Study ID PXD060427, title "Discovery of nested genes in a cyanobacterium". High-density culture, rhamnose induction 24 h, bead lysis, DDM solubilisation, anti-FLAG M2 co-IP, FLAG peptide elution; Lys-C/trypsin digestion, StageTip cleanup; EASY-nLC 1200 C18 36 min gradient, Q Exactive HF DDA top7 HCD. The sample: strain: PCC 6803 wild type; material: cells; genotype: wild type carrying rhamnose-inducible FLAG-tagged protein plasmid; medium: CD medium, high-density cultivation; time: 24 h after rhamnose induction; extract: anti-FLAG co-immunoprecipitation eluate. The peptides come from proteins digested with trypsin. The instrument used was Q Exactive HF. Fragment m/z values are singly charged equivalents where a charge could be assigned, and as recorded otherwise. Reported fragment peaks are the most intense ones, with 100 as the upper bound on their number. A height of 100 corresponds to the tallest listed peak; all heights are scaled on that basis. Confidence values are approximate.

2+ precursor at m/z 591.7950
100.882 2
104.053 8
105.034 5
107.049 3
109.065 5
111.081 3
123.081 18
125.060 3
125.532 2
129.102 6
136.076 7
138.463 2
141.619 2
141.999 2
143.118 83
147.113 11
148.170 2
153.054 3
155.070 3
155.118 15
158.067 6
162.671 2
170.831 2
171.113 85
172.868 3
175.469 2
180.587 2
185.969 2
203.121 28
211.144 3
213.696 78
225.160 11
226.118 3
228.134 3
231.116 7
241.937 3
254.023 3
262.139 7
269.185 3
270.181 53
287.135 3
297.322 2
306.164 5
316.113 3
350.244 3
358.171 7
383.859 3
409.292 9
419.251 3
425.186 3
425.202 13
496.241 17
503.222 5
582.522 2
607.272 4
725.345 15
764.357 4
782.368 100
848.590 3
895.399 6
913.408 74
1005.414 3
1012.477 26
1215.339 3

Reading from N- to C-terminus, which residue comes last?
Lysine, K.

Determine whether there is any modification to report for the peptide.
No, none.

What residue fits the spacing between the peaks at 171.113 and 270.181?
The residue matching the gap of 99.068 is valine (V), residue mass 99.068.

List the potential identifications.
GIVMGTQAYDK (prob. 0.99)

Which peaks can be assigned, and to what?
104.053 imm(M)
129.102 y1-H2O
136.076 imm(Y)
143.118 a2
147.113 y1
171.113 b2
203.121 int. VM-CO
231.116 int. VM
262.139 y2
270.181 b3
287.135 int. GTQ
358.171 int. GTQA
425.202 y3
496.241 y4
607.272 y5-NH3
725.345 y6
764.357 y7-H2O
782.368 y7
895.399 y8-H2O
913.408 y8
1012.477 y9

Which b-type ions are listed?
b2 and b3.

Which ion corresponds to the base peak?
Identity of m/z 782.368: y7 - the last 7 residues (GTQAYDK), charge 1+.

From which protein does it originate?
GDP-L-fucose synthase (fcl, P72585), residues 223 to 233.